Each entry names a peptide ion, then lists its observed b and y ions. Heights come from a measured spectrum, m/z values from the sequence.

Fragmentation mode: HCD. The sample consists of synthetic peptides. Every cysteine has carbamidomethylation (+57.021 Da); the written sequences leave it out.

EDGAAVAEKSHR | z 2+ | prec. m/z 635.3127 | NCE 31
175.119 / 180 = y(1) | 245.077 / 30 = b(2) | 302.098 / 150 = b(3) | 312.178 / 70 = y(2)
364.196 / 40 = y(6)(2+) | 373.135 / 130 = b(4) | 399.210 / 200 = y(3) | 413.730 / 130 = y(7)(2+)
444.173 / 200 = b(5) | 449.249 / 210 = y(8)(2+) | 484.767 / 90 = y(9)(2+) | 513.278 / 549 = y(10)(2+)
527.305 / 230 = y(4) | 543.241 / 70 = b(6) | 570.791 / 140 = y(11)(2+) | 614.278 / 40 = b(7)
656.347 / 290 = y(5) | 727.385 / 999 = y(6) | 826.453 / 480 = y(7) | 897.490 / 440 = y(8)
968.527 / 50 = y(9) | 1025.549 / 70 = y(10) | 1095.506 / 30 = b(11) | 1140.576 / 20 = y(11)

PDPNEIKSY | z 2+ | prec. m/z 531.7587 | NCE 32
182.081 / 380 = y(1) | 213.087 / 999 = b(2) | 269.113 / 350 = y(2) | 310.140 / 10 = b(3)
397.208 / 509 = y(3) | 424.183 / 60 = b(4) | 425.719 / 869 = y(7)(2+) | 441.222 / 40 = b(8)(2+)
483.232 / 40 = y(8)(2+) | 510.292 / 170 = y(4) | 553.225 / 230 = b(5) | 639.335 / 160 = y(5)
666.309 / 130 = b(6) | 753.378 / 200 = y(6) | 794.404 / 30 = b(7) | 850.430 / 729 = y(7)
881.436 / 10 = b(8) | 965.457 / 120 = y(8)

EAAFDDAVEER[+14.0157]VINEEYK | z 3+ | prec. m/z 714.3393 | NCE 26
147.113 / 20 = y(1) | 201.087 / 120 = b(2) | 272.124 / 70 = b(3) | 310.176 / 60 = y(2)
439.219 / 10 = y(3) | 532.790 / 10 = y(8)(2+) | 597.312 / 50 = y(9)(2+) | 661.833 / 150 = y(10)(2+)
682.304 / 20 = y(5) | 711.367 / 170 = y(11)(2+) | 746.886 / 200 = y(12)(2+) | 795.388 / 20 = y(6)
804.399 / 400 = y(13)(2+) | 861.913 / 999 = y(14)(2+) | 935.447 / 380 = y(15)(2+) | 970.965 / 330 = y(16)(2+)
1006.484 / 20 = y(17)(2+)

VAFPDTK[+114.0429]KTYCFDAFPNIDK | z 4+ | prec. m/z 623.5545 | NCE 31
147.113 / 60 = y(1) | 171.113 / 230 = b(2) | 262.140 / 80 = y(2) | 293.663 / 230 = y(5)(2+)
318.181 / 70 = b(3) | 367.198 / 50 = y(6)(2+) | 375.224 / 70 = y(3) | 489.267 / 90 = y(4)
501.274 / 20 = b(8)(2+) | 530.261 / 20 = b(5) | 586.320 / 999 = y(5) | 713.345 / 40 = b(11)(2+)
725.346 / 200 = y(17)(3+) | 733.388 / 170 = y(6) | 774.368 / 90 = y(18)(3+) | 786.879 / 20 = b(12)(2+)
804.425 / 150 = y(7) | 844.393 / 70 = b(13)(2+) | 879.911 / 40 = b(14)(2+) | 919.452 / 100 = y(8)
1038.988 / 20 = y(16)(2+) | 1066.520 / 40 = y(9) | 1087.515 / 40 = y(17)(2+)

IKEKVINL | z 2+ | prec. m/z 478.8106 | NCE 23
132.102 / 270 = y(1) | 242.186 / 240 = b(2) | 246.145 / 230 = y(2) | 359.229 / 40 = y(3)
371.229 / 40 = b(3) | 413.263 / 220 = b(7)(2+) | 422.269 / 669 = y(7)(2+) | 586.392 / 70 = y(5)
598.392 / 60 = b(5) | 711.476 / 300 = b(6) | 715.435 / 999 = y(6) | 825.519 / 90 = b(7)
843.530 / 230 = y(7)

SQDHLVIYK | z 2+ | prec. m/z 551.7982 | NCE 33
147.113 / 999 = y(1) | 216.098 / 120 = b(2) | 310.176 / 480 = y(2) | 331.125 / 50 = b(3)
386.739 / 50 = y(6)(2+) | 423.260 / 120 = y(3) | 444.253 / 70 = y(7)(2+) | 468.184 / 200 = b(4)
522.329 / 90 = y(4) | 581.268 / 490 = b(5) | 635.413 / 100 = y(5) | 680.336 / 609 = b(6)
772.472 / 130 = y(6) | 793.420 / 430 = b(7) | 887.499 / 190 = y(7) | 956.484 / 80 = b(8)

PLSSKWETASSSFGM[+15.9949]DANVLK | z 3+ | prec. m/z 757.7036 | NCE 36
147.113 / 721 = y(1) | 211.144 / 958 = b(2) | 260.197 / 639 = y(2) | 298.176 / 391 = b(3)
350.195 / 72 = b(6)(2+) | 359.265 / 227 = y(3) | 385.208 / 185 = b(4) | 465.240 / 51 = b(8)(2+)
473.308 / 381 = y(4) | 500.759 / 113 = b(9)(2+) | 505.752 / 103 = y(9)(2+) | 513.303 / 319 = b(5)
544.345 / 608 = y(5) | 636.300 / 62 = y(12)(2+) | 659.372 / 525 = y(6) | 699.382 / 134 = b(6)
806.408 / 278 = y(7) | 828.425 / 237 = b(7) | 863.429 / 999 = y(8) | 1000.510 / 227 = b(9)
1010.498 / 299 = y(9) | 1087.542 / 124 = b(10) | 1097.530 / 196 = y(10) | 1184.562 / 103 = y(11)
1261.606 / 62 = b(12) | 1271.594 / 144 = y(12) | 1572.721 / 41 = y(15)

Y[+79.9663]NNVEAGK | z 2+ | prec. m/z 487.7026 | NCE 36
147.113 / 250 = y(1) | 204.134 / 899 = y(2) | 275.171 / 999 = y(3) | 358.080 / 749 = b(2)
404.214 / 609 = y(4) | 472.123 / 70 = b(3) | 503.282 / 340 = y(5) | 571.191 / 80 = b(4)
617.325 / 460 = y(6) | 731.368 / 210 = y(7)

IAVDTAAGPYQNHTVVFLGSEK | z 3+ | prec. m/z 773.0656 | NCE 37
147.113 / 220 = y(1) | 185.128 / 999 = b(2) | 276.155 / 140 = y(2) | 284.197 / 30 = b(3)
363.187 / 170 = y(3) | 399.224 / 60 = b(4) | 420.209 / 509 = y(4) | 500.271 / 30 = b(5)
533.293 / 270 = y(5) | 680.361 / 410 = y(6) | 761.388 / 60 = y(13)(2+) | 779.430 / 250 = y(7)
809.915 / 130 = y(14)(2+) | 838.426 / 240 = y(15)(2+) | 873.944 / 160 = y(16)(2+) | 878.498 / 130 = y(8)
909.463 / 50 = y(17)(2+) | 959.987 / 60 = y(18)(2+) | 979.546 / 190 = y(9) | 1116.605 / 160 = y(10)
1230.648 / 130 = y(11) | 1358.706 / 50 = y(12) | 1521.770 / 20 = y(13) | 1618.822 / 50 = y(14)
1675.844 / 40 = y(15)

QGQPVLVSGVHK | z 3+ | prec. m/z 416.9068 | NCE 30
147.113 / 140 = y(1) | 186.087 / 190 = b(2) | 264.150 / 100 = y(5)(2+) | 284.172 / 440 = y(2)
313.685 / 70 = y(6)(2+) | 314.146 / 290 = b(3) | 370.227 / 40 = y(7)(2+) | 383.240 / 40 = y(3)
411.199 / 100 = b(4) | 440.262 / 190 = y(4) | 468.287 / 170 = y(9)(2+) | 510.267 / 270 = b(5)
527.294 / 999 = y(5) | 623.351 / 170 = b(6) | 626.362 / 649 = y(6) | 739.446 / 539 = y(7)
838.515 / 80 = y(8) | 935.567 / 40 = y(9)

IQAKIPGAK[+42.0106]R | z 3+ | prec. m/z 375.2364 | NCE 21
175.119 / 10 = y(1) | 242.150 / 180 = b(2) | 277.687 / 10 = b(5)(2+) | 285.672 / 410 = y(5)(2+)
313.187 / 30 = b(3) | 326.213 / 10 = b(6)(2+) | 342.214 / 50 = y(6)(2+) | 345.224 / 20 = y(2)
406.261 / 70 = y(7)(2+) | 416.262 / 30 = y(3) | 441.282 / 100 = b(4) | 441.780 / 639 = y(8)(2+)
473.283 / 140 = y(4) | 505.809 / 669 = y(9)(2+) | 554.366 / 80 = b(5) | 570.336 / 999 = y(5)
683.420 / 130 = y(6) | 811.515 / 20 = y(7)

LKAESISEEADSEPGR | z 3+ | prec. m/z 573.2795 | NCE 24
165.100 / 80 = y(3)(2+) | 175.119 / 30 = y(1) | 232.140 / 30 = y(2) | 242.186 / 90 = b(2)
273.138 / 40 = y(5)(2+) | 313.223 / 10 = b(3) | 329.193 / 879 = y(3) | 330.651 / 70 = y(6)(2+)
365.211 / 40 = b(7)(2+) | 366.170 / 70 = y(7)(2+) | 429.732 / 60 = b(8)(2+) | 430.691 / 40 = y(8)(2+)
442.266 / 110 = b(4) | 458.236 / 250 = y(4) | 494.253 / 280 = b(9)(2+) | 495.212 / 20 = y(9)(2+)
529.298 / 80 = b(5) | 529.772 / 120 = b(10)(2+) | 538.728 / 60 = y(10)(2+) | 545.268 / 659 = y(5)
587.285 / 200 = b(11)(2+) | 630.801 / 70 = b(12)(2+) | 638.786 / 20 = y(12)(2+) | 642.382 / 310 = b(6)
660.295 / 999 = y(6) | 695.323 / 40 = b(13)(2+) | 729.414 / 120 = b(7) | 731.332 / 529 = y(7)
858.457 / 220 = b(8) | 860.374 / 160 = y(8) | 987.499 / 230 = b(9) | 989.417 / 30 = y(9)
1058.536 / 60 = b(10) | 1076.449 / 30 = y(10) | 1173.563 / 50 = b(11) | 1260.595 / 10 = b(12)
1389.638 / 10 = b(13)

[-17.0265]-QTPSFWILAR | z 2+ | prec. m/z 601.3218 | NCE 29
175.119 / 110 = y(1) | 213.087 / 20 = b(2) | 246.156 / 250 = y(2) | 310.140 / 40 = b(3)
359.240 / 470 = y(3) | 397.172 / 130 = b(4) | 403.240 / 20 = y(6)(2+) | 472.324 / 649 = y(4)
495.282 / 809 = y(8)(2+) | 544.240 / 110 = b(5) | 658.404 / 999 = y(5) | 730.320 / 220 = b(6)
805.472 / 270 = y(6) | 843.404 / 40 = b(7) | 892.504 / 220 = y(7) | 989.557 / 50 = y(8)